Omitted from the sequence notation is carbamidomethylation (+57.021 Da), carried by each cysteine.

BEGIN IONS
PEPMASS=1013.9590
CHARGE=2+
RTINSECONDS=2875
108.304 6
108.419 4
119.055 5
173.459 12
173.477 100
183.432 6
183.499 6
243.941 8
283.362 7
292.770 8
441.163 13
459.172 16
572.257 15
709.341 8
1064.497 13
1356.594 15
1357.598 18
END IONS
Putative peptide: EVDDIVYEADCQMVNVK (confidence 90%)
Calculated mass: 2025.9023 Da; Mass error: +0.5 ppm; Backbone bonds with an ion: 4 of 16; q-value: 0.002; From protein: Translationally-controlled tumor protein homolog (tma19, B6K163); Organism: Schizosaccharomyces japonicus; Precursor neutral mass: 2025.903 Da; Residues the ladder does not order: E1-D4, Y7-E8, A9-K17
What each peak is: y9 (1064.497), y11 (1356.594), b4 (459.172), b5 (572.257), b4-18 (441.163), y11+i (1357.598)

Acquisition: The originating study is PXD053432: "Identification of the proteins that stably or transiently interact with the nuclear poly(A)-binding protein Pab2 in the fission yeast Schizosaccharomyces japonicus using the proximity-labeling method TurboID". Taxonomy: Schizosaccharomyces japonicus. Conditions of this sample: material: vegetative cells; genotype: parental strain (untagged); treatment: no bait (parental control); extract: streptavidin enrichment of biotinylated proteins. Protease used: trypsin. The measurements used Orbitrap Fusion as the mass spectrometer and HCD for fragmentation.